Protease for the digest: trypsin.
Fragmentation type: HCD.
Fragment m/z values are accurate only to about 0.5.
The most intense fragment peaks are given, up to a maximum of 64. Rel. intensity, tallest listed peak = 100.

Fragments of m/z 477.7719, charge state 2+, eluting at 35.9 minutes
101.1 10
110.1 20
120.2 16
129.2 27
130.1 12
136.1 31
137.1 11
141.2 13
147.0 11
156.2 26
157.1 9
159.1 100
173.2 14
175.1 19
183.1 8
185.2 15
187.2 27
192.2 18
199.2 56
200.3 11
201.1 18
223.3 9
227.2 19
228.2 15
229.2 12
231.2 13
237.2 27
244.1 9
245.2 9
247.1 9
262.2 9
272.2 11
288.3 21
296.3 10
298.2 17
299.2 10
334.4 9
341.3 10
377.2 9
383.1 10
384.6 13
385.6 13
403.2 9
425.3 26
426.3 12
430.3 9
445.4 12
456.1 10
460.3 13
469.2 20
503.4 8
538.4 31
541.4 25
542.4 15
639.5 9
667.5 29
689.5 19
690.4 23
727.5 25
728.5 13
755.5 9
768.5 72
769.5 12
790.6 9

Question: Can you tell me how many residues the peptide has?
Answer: It contains 8 residues.

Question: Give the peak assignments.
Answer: 175.1 is y1, 425.3 is y3, 538.4 is y4, 768.5 is y6, 187.2 is b2, 159.1 is a2, 288.3 is y2 or b3, 334.4 is y5++ or b6++, 667.5 is y5 or b6, 110.1 is immonium H, 769.5 is y6 isotope

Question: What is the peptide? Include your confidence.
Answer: SVTELHLR
Assignment confidence: confident

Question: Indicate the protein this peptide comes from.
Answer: Citrate lyase, beta subunit (DR_2206, Q9RSB9), residues 100 to 107.

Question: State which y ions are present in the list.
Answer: y1, y3, y4 and y6.

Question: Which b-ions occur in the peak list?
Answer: b2.

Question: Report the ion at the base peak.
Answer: The peak at m/z 159.1 belongs to a2, i.e. the first 2 residues (SV), charge 1+, minus CO.